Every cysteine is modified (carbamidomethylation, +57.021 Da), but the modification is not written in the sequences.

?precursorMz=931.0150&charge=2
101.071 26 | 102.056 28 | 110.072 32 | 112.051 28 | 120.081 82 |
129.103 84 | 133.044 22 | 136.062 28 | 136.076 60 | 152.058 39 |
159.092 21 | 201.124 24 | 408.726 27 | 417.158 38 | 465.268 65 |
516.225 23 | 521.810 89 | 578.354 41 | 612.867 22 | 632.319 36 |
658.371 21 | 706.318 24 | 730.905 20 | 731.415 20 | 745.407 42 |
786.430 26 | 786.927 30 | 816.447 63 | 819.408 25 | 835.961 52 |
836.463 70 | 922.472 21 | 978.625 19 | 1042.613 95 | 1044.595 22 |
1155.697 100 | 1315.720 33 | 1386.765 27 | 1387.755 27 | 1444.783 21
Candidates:
1. M(ox)RSAAVLALLLCAGQVTA	99%
PTMs: oxidation on M1 | Molecular formula: C79H141N23O24S2 | Theoretical neutral mass: 1859.9961 Da | Error: +10.4 ppm | Matched intensity: 62% | Cleavages seen: 10 of 17 | Taxon: Homo sapiens | Cleavage: one end was not made by the enzyme
Assigned peaks: imm Q 101.07, imm C(cam) 133.04, internal VT 201.12, internal CAGQ 417.16, b9^2+ 465.27, b5-NH3 516.23, b10^2+ 521.81, b11^2+ 578.35, b6 632.32, b12^2+ 658.37, y7 706.32, b7 745.41, b15^2+ 786.43, b15^2+ M+1 786.93, b8 816.45, y8 819.41, b16^2+ 835.96, b16^2+ M+1 836.46, b10 1042.61, b11 1155.70, b12 1315.72, b13 1386.77

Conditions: Origin (species): Homo sapiens. Human ileum-derived organoids with doxycycline-inducible NEUROG3 were differentiated into enteroendocrine cells to study prohormone processing. CRISPR-Cas9 knockouts of hormone-processing proteases (PCSK1, PCSK2, PCSK1/PCSK2, CPE, CPB1 and others) were compared with parental and wild-type sibling clones by peptidomics of intracellular lysates and stimulated secretomes, in technical triplicates. Sample details: genotype: PCSK1 knockout. For digestion, trypsin was used. Recorded on Orbitrap Exploris 480.